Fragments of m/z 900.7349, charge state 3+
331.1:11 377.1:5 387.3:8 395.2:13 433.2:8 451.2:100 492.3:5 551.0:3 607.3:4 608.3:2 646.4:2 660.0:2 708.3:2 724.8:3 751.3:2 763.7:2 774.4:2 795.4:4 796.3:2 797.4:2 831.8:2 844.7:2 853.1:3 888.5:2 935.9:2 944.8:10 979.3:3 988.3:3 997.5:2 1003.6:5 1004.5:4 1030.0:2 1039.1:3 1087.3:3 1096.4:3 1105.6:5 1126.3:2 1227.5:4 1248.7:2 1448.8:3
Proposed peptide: [TMT6plex]-GDPFQNDPFAEQQTTSTDPFGGD
Reliability: 90%
Molecular formula: C114[13C]4H167N28[15N]O44; Theoretical neutral mass: 2699.1826 Da; Bond coverage: 10 of 22; Protein's organism: Homo sapiens; Termini: one end was not made by the enzyme; Order not shown by the fragments: G1-F4, P8-Q13, F20-D23
Fragment matches:
- 377.1: y4-H2O
- 395.2: y4
- 492.3: y5
- 607.3: y6
- 608.3: y6 iso1
- 646.4: b4
- 708.3: y7
- 774.4: b5
- 795.4: y8
- 796.3: y8 iso1
- 888.5: b6
- 944.8: b15-H2O(2+) or b15-NH3(2+)
- 997.5: y10
- 1003.6: b7
- 1004.5: b7 iso1

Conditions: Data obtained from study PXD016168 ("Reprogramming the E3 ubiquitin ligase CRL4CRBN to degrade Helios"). Taxon: Homo sapiens. The sample: run type: fraction series; strain: Jurkat; material: cells; health: T-cell acute lymphoblastic leukemia cell line; time: 4 hours; tmt channels: vehicle (DMSO) x3, ALV1 1 µM, ALV2 1 µM; fraction: 17. Enzyme used for proteolysis: trypsin. Spectra were acquired by CID fragmentation; the instrument was Orbitrap Fusion Lumos. MS2 resolution: low (0.5 m/z tolerance).